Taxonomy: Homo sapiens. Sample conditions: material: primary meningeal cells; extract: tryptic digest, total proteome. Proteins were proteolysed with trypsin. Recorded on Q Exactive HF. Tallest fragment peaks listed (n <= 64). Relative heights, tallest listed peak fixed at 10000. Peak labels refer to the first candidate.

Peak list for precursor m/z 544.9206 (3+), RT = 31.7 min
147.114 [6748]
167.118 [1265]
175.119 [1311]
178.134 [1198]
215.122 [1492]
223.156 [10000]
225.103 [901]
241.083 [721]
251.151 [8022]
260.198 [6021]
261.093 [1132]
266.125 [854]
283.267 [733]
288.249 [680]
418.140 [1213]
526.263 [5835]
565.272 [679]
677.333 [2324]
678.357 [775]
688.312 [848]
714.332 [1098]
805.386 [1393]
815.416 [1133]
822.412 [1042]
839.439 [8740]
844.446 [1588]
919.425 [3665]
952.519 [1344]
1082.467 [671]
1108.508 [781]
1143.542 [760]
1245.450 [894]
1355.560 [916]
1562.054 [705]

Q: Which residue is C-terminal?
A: Lysine (K)

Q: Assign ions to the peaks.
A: [(147.114, "y1+"), (260.198, "y2+"), (677.333, "y5+"), (805.386, "y6+"), (919.425, "y7+"), (1143.542, "y9+"), (714.332, "b6+"), (1355.560, "b11-H2O+"), (418.140, "int(C(cam)QE)")]

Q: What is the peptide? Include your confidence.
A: KMETSHNQC(cam)QELK (confidence 99%)

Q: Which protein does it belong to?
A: CAP-Gly domain-containing linker protein 1 (CLIP1, P30622), residues 1014 to 1026.